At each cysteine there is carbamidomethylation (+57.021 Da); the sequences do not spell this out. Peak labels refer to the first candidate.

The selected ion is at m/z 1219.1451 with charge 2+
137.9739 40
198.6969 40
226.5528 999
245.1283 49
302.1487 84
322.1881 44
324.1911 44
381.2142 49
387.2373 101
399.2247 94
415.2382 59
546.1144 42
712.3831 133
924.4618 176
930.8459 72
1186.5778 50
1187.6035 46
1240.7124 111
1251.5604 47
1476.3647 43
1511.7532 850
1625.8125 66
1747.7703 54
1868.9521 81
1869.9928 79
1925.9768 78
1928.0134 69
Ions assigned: [(322.19, "y2"), (712.38, "y5"), (924.46, "y7"), (1186.58, "y9"), (1511.75, "y12"), (1868.95, "y15"), (1925.98, "y16"), (399.22, "b4"), (324.19, "b3-H2O"), (381.21, "b4-H2O"), (245.13, "int PF"), (302.15, "int GPF")]
Candidates:
#1 EIVGLGPFIPVEYVPDQYVRF - probable
Modified residues: none | Molecular formula: C118H173N25O31 | Monoisotopic mass: 2436.2729 Da | Matched intensity: 48% | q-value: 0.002 | Protein: ABC transporter substrate-binding protein (NA23_09000, A0AAI8GDQ4) | Observed mass: 2436.276 Da

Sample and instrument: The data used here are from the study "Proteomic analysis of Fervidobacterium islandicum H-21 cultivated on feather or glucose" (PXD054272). Organism of origin: Fervidobacterium islandicum. Experimental condition: strain: H-21; genome: CP126499. Digestion was done with trypsin. MS used: Orbitrap Exploris 480.